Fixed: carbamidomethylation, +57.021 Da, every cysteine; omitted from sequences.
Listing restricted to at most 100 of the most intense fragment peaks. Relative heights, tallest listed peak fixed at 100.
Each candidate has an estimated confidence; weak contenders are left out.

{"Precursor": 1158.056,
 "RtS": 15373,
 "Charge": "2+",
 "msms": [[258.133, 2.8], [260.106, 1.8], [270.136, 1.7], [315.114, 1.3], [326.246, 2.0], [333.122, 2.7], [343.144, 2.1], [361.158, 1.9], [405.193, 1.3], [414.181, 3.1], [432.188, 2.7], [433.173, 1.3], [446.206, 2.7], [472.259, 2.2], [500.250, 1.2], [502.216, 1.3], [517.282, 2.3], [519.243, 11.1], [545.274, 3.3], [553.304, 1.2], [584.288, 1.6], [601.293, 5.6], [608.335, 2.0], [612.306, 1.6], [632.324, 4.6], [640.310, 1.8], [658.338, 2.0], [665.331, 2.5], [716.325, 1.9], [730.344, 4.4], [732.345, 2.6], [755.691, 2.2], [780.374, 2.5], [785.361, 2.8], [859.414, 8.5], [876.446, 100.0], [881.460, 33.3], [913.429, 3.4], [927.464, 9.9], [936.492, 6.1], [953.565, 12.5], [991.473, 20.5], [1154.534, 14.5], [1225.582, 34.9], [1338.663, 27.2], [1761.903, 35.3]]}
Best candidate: VCTALGM(+15.99)EVLAYDPFINEEK
Probability correct: 99%
Formula: C102H159N23O34S2
Bond coverage: 12 of 19
Source protein: D-3-phosphoglycerate dehydrogenase (BN1205_091750, B9PNE7)
Location: 171-190
Measured neutral mass: 2314.097 Da
Order not shown by the fragments: V1-C2, G6-V9, P14-F15, E18-K20
Peak labels:
405.19,y3+
519.24,y4+
632.32,y5+
876.45,y7+
991.47,y8+
1154.53,y9+
1225.58,y10+
1338.66,y11+
260.11,b2+
361.16,b3+
432.19,b4+
545.27,b5+
502.22,y4-NH3+
859.41,y7-NH3+
343.14,b3-H2O+
414.18,b4-H2O+
584.29,b6-H2O+
517.28,a5+
315.11,int(CTA-H2O)
333.12,int(CTA)
433.17,int(GM(+15.99)EV)
446.21,int(CTAL)
472.26,int(PFIN)
730.34,int(PFINEE)

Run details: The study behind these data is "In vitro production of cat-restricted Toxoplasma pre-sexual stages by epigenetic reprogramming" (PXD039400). Species in the dataset: Homo sapiens and Toxoplasma gondii RH. Conditions of this sample: strain: RH AP2XII-1 mAID / AP2XI-2 mAID; material: infected human foreskin fibroblast cells; genotype: AP2XII-1 and AP2XI-2 conditional double knockdown (auxin-inducible degron); treatment: indole-3-acetic acid (AP2 depletion); time: 48 h; medium: DMEM with 10% fetal bovine serum. Proteolysis: trypsin. The data come from Q Exactive HF.